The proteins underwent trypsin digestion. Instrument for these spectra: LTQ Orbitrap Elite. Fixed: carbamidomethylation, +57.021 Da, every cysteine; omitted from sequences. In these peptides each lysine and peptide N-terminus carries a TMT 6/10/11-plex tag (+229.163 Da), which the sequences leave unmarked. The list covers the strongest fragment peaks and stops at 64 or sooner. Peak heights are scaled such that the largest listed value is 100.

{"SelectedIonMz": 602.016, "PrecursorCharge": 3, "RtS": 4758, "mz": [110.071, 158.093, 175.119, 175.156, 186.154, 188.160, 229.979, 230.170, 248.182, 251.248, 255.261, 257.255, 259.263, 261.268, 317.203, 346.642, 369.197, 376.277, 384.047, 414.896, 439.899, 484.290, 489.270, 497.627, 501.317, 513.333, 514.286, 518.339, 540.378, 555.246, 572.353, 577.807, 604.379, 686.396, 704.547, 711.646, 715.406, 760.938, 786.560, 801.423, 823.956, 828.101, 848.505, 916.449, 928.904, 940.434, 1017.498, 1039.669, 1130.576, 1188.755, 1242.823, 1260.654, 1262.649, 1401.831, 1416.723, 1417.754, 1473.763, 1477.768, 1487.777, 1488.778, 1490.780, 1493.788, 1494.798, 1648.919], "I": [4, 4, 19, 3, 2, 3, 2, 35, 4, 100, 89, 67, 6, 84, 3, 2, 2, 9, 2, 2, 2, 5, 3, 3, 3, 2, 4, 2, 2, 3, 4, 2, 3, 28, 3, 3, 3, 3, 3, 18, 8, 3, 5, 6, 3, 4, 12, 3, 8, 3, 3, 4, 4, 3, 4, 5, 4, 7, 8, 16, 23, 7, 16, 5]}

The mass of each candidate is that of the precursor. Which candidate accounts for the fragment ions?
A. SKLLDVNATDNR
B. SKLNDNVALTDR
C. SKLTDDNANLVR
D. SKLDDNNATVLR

C - SKLTDDNANLVR. Matched b and y ions per candidate: 4 for A, 4 for B, 9 for C and 5 for D.

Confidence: high
Assignments:
mz,ion
230.17,tag ion
686.40,y6+
175.12,y1+
801.42,y7+
1017.50,y9+
1130.58,y10+
916.45,y8+
484.29,y4-NH3+
572.35,y5+
158.09,y1-NH3+
317.20,b1+
501.32,y4+